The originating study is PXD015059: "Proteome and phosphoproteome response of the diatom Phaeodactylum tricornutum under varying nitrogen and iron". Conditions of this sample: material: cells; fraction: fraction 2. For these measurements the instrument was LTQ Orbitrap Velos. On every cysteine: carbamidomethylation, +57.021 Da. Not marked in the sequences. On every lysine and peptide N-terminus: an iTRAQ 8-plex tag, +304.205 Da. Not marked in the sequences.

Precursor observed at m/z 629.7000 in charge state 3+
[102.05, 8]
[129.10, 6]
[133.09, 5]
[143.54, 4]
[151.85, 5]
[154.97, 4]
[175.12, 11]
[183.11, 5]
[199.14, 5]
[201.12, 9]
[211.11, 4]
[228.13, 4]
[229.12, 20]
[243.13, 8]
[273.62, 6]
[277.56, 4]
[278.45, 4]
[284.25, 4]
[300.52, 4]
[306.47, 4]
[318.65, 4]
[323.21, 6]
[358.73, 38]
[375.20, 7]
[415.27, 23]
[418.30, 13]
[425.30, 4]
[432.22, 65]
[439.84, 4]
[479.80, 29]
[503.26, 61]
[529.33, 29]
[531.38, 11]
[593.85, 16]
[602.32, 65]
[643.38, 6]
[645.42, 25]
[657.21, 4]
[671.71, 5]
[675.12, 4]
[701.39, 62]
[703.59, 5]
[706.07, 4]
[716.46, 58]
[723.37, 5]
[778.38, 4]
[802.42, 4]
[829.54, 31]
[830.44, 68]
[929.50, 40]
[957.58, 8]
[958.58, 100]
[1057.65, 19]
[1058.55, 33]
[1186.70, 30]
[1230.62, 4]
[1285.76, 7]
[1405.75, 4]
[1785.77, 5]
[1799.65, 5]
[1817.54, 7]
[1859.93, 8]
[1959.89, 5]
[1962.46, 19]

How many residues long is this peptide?
A total of 15 residues.

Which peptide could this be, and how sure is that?
ILNALEVEVVAGAER
Estimated probability: 99%

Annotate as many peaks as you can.
102.05: immonium E | 175.12: y1+ | 199.14: int. VV | 201.12: int. EV-CO | 211.11: int. EV-H2O | 228.13: int. LN | 229.12: int. EV | 243.13: int. LE | 375.20: y3+ | 418.30: b1+ | 432.22: y4+ | 503.26: y5+ | 531.38: b2+ | 602.32: y6+ | 645.42: b3+ | 701.39: y7+ | 716.46: b4+ | 829.54: b5+ | 830.44: y8+ | 929.50: y9+ | 958.58: b6+ | 1057.65: b7+ | 1058.55: y10+ | 1186.70: b8+ | 1285.76: b9+

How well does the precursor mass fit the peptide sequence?
The theoretical m/z is 629.6999, which gives an error of +0.1 ppm.